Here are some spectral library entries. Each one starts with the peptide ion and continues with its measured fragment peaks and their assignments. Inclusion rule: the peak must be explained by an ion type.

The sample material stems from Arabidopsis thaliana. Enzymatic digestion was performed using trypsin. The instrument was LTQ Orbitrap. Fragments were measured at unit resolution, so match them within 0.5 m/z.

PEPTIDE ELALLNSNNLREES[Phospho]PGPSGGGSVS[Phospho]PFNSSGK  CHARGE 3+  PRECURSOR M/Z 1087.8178
736.33(18%)[y7+] 751.60(10%)[y16++] 800.04(32%)[y17++] 883.49(25%)[y18++] 903.37(25%)[y8+]
904.36(6%)[y8+ isotope] 1002.47(6%)[y9+] 1030.22(8%)[b19++] 1049.41(54%)[b20-H2O++] 1055.40(100%)[precursor-H3PO4+++]
1131.19(7%)[b23-H3PO4++] 1162.50(9%)[y13-H3PO4+] 1180.35(13%)[b23++] 1203.71(10%)[y12+] 1214.68(14%)[b24-H3PO4++]
1238.65(7%)[b11+] 1260.67(11%)[y13+] 1361.51(13%)[y26++] 1369.47(14%)[y27-H3PO4++] 1418.41(22%)[y27++]
1474.72(7%)[y28++] 1478.76(14%)[b13-H2O+] 1479.67(6%)[b13-H2O+ isotope] 1510.23(6%)[y29++] 1565.79(20%)[b14-H3PO4+]
Probability correct: 0.90

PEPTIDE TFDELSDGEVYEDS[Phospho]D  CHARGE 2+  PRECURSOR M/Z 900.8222
545.25(20%)[y4+] 606.23(26%)[b5+] 708.09(100%)[y5+] 709.50(8%)[y6-H3PO4+] 807.40(30%)[y6+]
847.43(26%)[b8-H2O+] 851.97(95%)[precursor-H3PO4++] 994.42(42%)[b9+] 1075.57(23%)[b10-H2O+] 1093.35(63%)[b10+]
1094.20(15%)[b10+ isotope] 1195.42(47%)[y10+] 1385.48(17%)[b12+]
Probability correct: 0.99